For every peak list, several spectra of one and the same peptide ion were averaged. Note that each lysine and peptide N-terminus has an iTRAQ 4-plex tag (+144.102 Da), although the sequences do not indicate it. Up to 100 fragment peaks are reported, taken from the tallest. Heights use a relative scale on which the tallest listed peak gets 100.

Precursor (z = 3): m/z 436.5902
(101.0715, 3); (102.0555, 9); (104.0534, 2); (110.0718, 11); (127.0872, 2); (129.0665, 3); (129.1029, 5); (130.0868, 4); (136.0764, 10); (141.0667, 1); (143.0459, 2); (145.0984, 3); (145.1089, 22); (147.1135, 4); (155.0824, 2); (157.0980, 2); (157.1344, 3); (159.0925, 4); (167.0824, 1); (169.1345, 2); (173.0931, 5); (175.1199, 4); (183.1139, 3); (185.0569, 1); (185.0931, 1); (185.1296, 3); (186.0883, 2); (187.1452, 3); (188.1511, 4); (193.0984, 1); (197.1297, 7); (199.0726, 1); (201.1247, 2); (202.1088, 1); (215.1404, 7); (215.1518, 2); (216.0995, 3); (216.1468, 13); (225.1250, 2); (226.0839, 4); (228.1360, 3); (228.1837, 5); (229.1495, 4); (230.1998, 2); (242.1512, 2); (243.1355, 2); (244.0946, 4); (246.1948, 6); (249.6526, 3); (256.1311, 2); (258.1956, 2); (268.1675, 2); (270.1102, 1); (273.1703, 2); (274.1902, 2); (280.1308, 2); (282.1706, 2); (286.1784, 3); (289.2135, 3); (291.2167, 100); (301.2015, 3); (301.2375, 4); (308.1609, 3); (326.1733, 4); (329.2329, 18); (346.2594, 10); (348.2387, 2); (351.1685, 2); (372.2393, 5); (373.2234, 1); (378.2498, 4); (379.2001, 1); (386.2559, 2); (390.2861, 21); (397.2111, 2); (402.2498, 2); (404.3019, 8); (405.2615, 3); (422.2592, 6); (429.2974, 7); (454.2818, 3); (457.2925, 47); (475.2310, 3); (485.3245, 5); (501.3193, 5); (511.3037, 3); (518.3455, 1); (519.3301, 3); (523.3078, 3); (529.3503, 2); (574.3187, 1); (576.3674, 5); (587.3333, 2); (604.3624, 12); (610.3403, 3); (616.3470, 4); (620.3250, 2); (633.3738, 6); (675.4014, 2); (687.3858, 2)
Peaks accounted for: 101.07: imm. Q | 102.06: imm. E | 145.11: tag ion | 186.09: int. AN | 188.15: a(1) | 216.10: int. NE-CO | 216.15: b(1) | 226.08: int. NE-H2O | 242.15: int. IQ | 244.09: int. NE | 274.19: y(1)-NH3 | 291.22: y(1) | 301.24: a(2) | 329.23: b(2) | 390.29: y(2) | 429.30: a(3) | 457.29: b(3) | 501.32: y(3)-H2O | 519.33: y(3) | 576.37: a(4) | 587.33: b(4)-NH3 | 604.36: b(4) | 616.35: y(4)-NH3 | 633.37: y(4) | 675.40: b(5) | 687.39: y(5)-NH3
Candidates:
- AIQFANEVK [99%]
PTMs: only the fixed ones
Monoisotopic mass: 1306.7489 Da
Intensity explained: 57%
Backbone bonds with an ion: 8 of 8

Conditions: The biological source of the sample is Plasmodium falciparum. Note that fragmentation was by HCD.